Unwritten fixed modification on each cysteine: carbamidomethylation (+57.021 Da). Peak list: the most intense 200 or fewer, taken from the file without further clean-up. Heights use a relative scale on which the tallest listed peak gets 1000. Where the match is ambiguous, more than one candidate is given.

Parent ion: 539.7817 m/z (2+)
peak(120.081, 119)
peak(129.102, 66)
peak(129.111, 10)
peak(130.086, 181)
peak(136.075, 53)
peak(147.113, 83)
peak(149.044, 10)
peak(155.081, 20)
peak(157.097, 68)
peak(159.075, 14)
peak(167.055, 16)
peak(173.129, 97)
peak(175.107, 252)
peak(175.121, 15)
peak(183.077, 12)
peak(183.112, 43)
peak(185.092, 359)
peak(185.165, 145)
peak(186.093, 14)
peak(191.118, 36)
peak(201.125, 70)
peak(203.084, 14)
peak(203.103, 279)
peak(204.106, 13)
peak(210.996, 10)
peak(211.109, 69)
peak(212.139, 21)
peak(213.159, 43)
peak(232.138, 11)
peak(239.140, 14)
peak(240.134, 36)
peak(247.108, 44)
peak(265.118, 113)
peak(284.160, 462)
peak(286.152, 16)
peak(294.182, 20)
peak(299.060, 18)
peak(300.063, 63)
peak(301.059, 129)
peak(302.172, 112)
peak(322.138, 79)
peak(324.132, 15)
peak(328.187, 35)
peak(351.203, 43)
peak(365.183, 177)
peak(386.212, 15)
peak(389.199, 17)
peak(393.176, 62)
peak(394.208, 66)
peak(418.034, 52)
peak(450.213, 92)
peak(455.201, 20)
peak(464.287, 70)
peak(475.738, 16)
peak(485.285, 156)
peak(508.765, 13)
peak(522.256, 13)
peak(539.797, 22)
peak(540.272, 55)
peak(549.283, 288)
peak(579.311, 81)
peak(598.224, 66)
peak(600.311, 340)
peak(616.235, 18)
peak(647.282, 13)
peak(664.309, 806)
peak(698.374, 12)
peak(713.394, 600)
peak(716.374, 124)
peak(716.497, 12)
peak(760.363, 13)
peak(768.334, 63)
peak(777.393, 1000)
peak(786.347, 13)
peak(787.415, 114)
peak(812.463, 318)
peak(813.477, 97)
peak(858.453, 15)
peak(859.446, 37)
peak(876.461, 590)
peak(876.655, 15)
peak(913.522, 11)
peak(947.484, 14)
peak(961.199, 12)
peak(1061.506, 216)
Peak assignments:
175.121  y1
450.213  y3
549.283  y4
664.309  y5
777.393  y6
389.199  y6(2+)
876.461  y7
203.103  b2
302.172  b3
286.152  y2-NH3
386.212  y3-CH4SO
485.285  y4-CH4SO
600.311  y5-CH4SO
647.282  y5-NH3
713.394  y6-CH4SO
760.363  y6-NH3
812.463  y7-CH4SO
858.453  y7-H2O
185.092  b2-H2O
284.160  b3-H2O
175.107  a2
173.129  internal-TV-CO
183.112  internal-TV-H2O
185.165  internal-VL-CO
201.125  internal-TV
213.159  internal-VL
328.187  internal-VLD
186.093  b2-H2O+i
204.106  b2+i
Proposed peptide: TTVLDVM(ox)QR (almost certain, 99%)
Mods: oxidation on M7
Monoisotopic mass: 1077.5488 Da
Precursor error: +0.0 ppm
Share of listed intensity explained: 68%
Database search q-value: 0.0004
Measured neutral mass: 1077.549 Da
Order taken from the database: M7-Q8

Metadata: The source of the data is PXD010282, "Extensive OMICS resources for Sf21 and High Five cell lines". Organisms in this study: Spodoptera frugiperda and Trichoplusia ni. The sample: strain: High Five; material: cells; extract: tryptic peptides, high pH reversed-phase prefractionated; method: MaxQuant Andromeda peak list, HCD FTMS. Digestion of the proteins employed trypsin. Multiply charged fragments may be listed at their singly charged m/z, since the data were charge-deconvoluted.